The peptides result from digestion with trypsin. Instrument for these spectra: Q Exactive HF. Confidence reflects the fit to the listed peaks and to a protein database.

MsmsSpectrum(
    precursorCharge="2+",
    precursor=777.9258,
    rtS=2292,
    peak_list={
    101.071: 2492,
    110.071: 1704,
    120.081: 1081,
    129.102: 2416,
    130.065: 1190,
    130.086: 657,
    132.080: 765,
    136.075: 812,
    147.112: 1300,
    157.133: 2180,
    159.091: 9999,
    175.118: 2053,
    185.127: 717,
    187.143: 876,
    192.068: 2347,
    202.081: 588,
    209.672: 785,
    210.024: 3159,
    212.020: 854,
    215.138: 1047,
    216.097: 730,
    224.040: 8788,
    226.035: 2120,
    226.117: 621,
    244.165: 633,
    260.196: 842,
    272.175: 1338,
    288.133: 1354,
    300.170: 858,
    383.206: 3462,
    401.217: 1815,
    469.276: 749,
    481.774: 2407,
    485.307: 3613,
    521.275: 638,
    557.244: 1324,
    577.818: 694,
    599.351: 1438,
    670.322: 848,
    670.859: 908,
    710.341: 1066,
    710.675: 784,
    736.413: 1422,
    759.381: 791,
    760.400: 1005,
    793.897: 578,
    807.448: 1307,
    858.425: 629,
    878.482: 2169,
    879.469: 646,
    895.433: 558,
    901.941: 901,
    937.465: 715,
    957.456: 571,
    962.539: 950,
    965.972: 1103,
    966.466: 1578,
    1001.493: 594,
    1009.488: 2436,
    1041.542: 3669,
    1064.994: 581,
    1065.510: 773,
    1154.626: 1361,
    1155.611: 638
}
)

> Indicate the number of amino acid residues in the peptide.
Residues: 13.

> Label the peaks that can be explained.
{"147.112": "y1 +K", "260.196": "y2 +L", "485.307": "y4 +PQ", "599.351": "y5 +N", "736.413": "y6 +H", "807.448": "y7 +A", "878.482": "y8 +A", "1041.542": "y9 +Y", "521.275": "y9++", "1154.626": "y10 +L", "577.818": "y10++", "670.859": "y11++ +W", "215.138": "b2 +IT", "401.217": "b3 +W", "129.102": "y1-H2O", "130.086": "y1-NH3", "383.206": "b3-H2O", "187.143": "a2", "226.117": "internal PQ", "272.175": "internal WL-CO", "288.133": "internal TW", "300.170": "internal WL", "101.071": "imm Q", "110.071": "imm H", "136.075": "imm Y", "159.091": "imm W"}

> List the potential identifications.
ITWLYAAHNPQLK
Certainty: very high, 99%